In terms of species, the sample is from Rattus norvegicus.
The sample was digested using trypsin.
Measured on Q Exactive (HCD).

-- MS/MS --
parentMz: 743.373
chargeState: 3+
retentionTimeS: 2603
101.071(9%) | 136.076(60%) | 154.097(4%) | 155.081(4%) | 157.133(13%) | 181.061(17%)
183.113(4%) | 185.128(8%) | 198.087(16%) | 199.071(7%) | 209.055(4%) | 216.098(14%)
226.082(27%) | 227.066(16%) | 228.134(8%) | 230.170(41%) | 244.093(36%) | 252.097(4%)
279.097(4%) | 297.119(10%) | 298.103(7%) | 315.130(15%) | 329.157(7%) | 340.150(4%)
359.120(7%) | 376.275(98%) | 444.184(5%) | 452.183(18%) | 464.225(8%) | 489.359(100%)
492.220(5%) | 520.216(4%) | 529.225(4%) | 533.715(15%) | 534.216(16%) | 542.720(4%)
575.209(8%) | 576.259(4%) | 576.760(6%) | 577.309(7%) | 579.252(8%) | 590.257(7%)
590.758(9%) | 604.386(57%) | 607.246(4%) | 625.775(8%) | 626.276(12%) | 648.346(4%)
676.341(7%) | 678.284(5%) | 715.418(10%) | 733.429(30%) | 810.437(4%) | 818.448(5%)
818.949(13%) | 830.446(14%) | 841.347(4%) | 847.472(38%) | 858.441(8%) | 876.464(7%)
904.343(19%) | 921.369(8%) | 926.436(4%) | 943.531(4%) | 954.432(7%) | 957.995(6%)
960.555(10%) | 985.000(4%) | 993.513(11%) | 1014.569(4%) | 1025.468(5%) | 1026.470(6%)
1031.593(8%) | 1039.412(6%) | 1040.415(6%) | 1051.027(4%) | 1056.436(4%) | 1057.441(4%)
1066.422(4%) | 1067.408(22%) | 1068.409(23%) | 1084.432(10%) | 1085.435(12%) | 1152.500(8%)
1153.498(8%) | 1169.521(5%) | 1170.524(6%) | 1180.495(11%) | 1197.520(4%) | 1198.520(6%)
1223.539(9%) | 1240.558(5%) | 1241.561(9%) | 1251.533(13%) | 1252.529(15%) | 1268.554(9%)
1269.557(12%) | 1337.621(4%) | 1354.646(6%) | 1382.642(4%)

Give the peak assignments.
* 376.275 = y1 +K[TMT6plex]
* 489.359 = y2 +L
* 604.386 = y3 +D
* 733.429 = y4 +E
* 847.472 = y5 +N
* 960.555 = y6 +L
* 1031.593 = y7 +A
* 818.448 = y12²⁺
* 244.093 = b2 +QD
* 315.130 = b3 +A
* 921.369 = b8
* 1084.432 = b9 +Y
* 542.720 = b9²⁺
* 1197.520 = b10 +I
* 1268.554 = b11 +A
* 715.418 = y4-H2O
* 830.446 = y5-NH3
* 943.531 = y6-NH3
* 1014.569 = y7-NH3
* 226.082 = b2-H2O
* 227.066 = b2-NH3
* 297.119 = b3-H2O
* 298.103 = b3-NH3
* 575.209 = b5-H2O
* 904.343 = b8-NH3
* 452.183 = b8-H2O²⁺
* 1066.422 = b9-H2O
* 1067.408 = b9-NH3
* 533.715 = b9-H2O²⁺
* 1180.495 = b10-NH3
* 590.257 = b10-H2O²⁺
* 1251.533 = b11-NH3
* 625.775 = b11-H2O²⁺
* 101.071 = a1
* 216.098 = a2
* 1056.436 = a9
* 1169.521 = a10
* 1240.558 = a11
* 157.133 = int(IA-CO)
* 185.128 = int(IA)
* 228.134 = int(LN)
* 279.097 = int(YD)
* 329.157 = int(DGR)
* 359.120 = int(NED)
* 444.184 = int(DGRD)
* 492.220 = int(YDGR)
* 136.076 = imm Y
* 230.170 = tag ion
* 534.216 = b9-H2O²⁺ M+1
* 590.758 = b10-H2O²⁺ M+1
* 1057.441 = a9 M+1
* 1068.409 = b9-NH3 M+1
* 1085.435 = b9 M+1
* 1170.524 = a10 M+1
* 1198.520 = b10 M+1
* 1252.529 = b11-NH3 M+1
* 1269.557 = b11 M+1

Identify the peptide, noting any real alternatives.
QDAYDGRDYIALNEDLK[TMT6plex]
Reliability: 99%
Lower-ranked matches: none found

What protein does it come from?
RT1 class I histocompatibility antigen, AA alpha chain (P16391), residues 139 to 155; the same sequence is also encoded elsewhere (other genes: 18).

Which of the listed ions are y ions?
y1, y2, y3, y4, y5, y6, y7 and y12.

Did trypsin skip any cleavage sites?
Missed sites: 1, after R7.

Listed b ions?
b2, b3, b8, b9, b10 and b11.